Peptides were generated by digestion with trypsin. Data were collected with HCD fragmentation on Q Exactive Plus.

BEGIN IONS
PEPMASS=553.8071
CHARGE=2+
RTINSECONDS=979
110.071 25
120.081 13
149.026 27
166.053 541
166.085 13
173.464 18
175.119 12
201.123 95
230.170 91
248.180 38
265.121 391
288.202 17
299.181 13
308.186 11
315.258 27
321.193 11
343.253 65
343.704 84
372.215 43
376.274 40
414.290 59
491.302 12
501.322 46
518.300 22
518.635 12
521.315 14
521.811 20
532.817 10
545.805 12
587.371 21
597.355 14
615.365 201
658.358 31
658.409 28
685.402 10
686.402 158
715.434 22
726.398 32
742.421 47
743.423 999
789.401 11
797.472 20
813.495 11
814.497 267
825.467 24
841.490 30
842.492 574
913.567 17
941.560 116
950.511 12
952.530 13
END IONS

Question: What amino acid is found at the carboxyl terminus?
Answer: The residue is methionine (M).

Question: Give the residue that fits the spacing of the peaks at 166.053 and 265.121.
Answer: The spacing of 99.068 matches valine (V), whose residue mass is 99.068.

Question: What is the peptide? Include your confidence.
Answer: [TMT6plex]-IASNAGVVM[Oxidation]
Confidence: high, 99%
Not ruled out: none close

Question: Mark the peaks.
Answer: y1 (166.053); y2-CH4SO (201.123); cleaved tag (230.170); y2 (265.121); a1 (315.258); b1 (343.253); b2 (414.290); b3 (501.322); prec-CH4SO 2+ (521.811); a4 (587.371); b4-H2O (597.355); b4 (615.365); a5 (658.409); b5 (686.402); a6 (715.434); b6-NH3 (726.398); b6 (743.423); a7 (814.497); b7-NH3 (825.467); b7 (842.492); a8 (913.567); b8 (941.560)

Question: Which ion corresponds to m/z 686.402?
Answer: What appears at m/z 686.402 is b5, namely the first 5 residues (IASNA), charge 1+.

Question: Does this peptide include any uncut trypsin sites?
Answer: No missed cleavages.

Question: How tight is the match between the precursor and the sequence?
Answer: Taking 553.8075 as the calculated m/z, the error equals -0.7 ppm.

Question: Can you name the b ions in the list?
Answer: b1, b2, b3, b4, b5, b6, b7 and b8.